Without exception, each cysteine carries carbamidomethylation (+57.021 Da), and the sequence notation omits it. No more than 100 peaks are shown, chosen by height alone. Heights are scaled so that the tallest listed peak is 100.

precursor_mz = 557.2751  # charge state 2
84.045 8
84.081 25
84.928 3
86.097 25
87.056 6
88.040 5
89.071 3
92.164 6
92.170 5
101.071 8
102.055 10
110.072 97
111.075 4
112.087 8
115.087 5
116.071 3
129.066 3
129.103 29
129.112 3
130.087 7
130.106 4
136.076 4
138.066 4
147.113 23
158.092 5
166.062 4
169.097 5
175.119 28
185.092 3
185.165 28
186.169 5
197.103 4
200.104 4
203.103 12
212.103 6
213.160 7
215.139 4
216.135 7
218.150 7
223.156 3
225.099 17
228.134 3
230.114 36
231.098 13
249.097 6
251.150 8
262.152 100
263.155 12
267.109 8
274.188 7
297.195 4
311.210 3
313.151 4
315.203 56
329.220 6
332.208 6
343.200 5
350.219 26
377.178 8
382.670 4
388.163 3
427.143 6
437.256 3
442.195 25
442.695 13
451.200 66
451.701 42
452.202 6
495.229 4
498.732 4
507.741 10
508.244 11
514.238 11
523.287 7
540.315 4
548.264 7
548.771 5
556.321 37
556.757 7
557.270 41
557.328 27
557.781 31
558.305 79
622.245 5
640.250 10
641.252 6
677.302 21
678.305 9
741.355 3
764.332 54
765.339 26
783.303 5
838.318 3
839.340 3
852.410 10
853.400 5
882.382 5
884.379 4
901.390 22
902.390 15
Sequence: VLHSYHDSR (0.99)
Theoretical neutral mass: 1112.5363 Da
Precursor error: -0.6 ppm
Matched intensity: 53%
Cleavages seen: 8 of 8
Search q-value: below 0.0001
Organism: Mus musculus
Fragment annotation: 86.097 L/I immonium; 88.040 D immonium; 110.072 H immonium; 111.075 H immonium M+1; 112.087 R-NH3 immonium; 136.076 Y immonium; 158.092 y1-NH3; 175.119 y1; 185.165 a2; 186.169 a2 M+1; 197.103 internal HS-CO; 213.160 b2; 223.156 internal LH-CO; 225.099 internal HS; 251.150 internal LH; 262.152 y2; 263.155 y2 M+1; 332.208 b3-H2O; 350.219 b3; 377.178 y3; 382.670 y6++; 388.163 internal HSY; 437.256 b4; 442.195 y7-H2O++; 442.695 y7-H2O++ M+1; 451.200 y7++; 451.701 y7++ M+1; 452.202 y7++ M+2; 498.732 y8-H2O++; 507.741 y8++; 508.244 y8++ M+1; 514.238 y4; 677.302 y5; 678.305 y5 M+1; 764.332 y6; 765.339 y6 M+1; 901.390 y7; 902.390 y7 M+1

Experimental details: The sample was prepared from Mus musculus. Sample conditions: material: brain tryptic digest; dose: 100 ng peptide injected. The protein sample was treated with trypsin for digestion. The spectra come from Q Exactive, and fragmentation was by HCD.